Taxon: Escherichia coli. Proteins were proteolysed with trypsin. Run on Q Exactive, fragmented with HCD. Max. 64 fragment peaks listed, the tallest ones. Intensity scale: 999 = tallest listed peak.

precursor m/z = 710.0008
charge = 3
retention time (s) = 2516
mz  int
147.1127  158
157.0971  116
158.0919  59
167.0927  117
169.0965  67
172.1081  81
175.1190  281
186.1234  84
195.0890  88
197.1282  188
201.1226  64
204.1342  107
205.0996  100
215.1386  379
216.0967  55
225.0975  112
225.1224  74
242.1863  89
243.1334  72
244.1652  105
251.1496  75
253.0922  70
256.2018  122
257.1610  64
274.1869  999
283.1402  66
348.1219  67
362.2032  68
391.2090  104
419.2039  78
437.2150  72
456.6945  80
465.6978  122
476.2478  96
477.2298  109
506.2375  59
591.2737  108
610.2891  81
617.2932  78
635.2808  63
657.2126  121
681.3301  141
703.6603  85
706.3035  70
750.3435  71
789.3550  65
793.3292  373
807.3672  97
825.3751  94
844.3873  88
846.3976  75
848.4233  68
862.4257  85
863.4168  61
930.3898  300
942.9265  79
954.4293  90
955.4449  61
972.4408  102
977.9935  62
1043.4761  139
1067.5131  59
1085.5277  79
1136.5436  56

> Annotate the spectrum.
y1 175.1190, y2 274.1869, y4 476.2478, y5 591.2737, y6 706.3035, y7 793.3292, y8 930.3898, y8 2+ 465.6978, y9 1043.4761, y15 2+ 846.3976, y16 3+ 610.2891, b2 243.1334, b4 437.2150, b8 825.3751, b9 972.4408, b10 1085.5277, y1-NH3 158.0919, y2-NH3 257.1610, y8-H2O 2+ 456.6945, b2-H2O 225.1224, b4-H2O 419.2039, b5-H2O 506.2375, b6-H2O 635.2808, b8-H2O 807.3672, b9-H2O 954.4293, b10-H2O 1067.5131, a2 215.1386, internal GH-CO 167.0927, internal GH 195.0890, internal HS 225.0975, internal LH 251.1496

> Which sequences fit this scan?
ELGHSETAFLLHSDDSDVR (99%)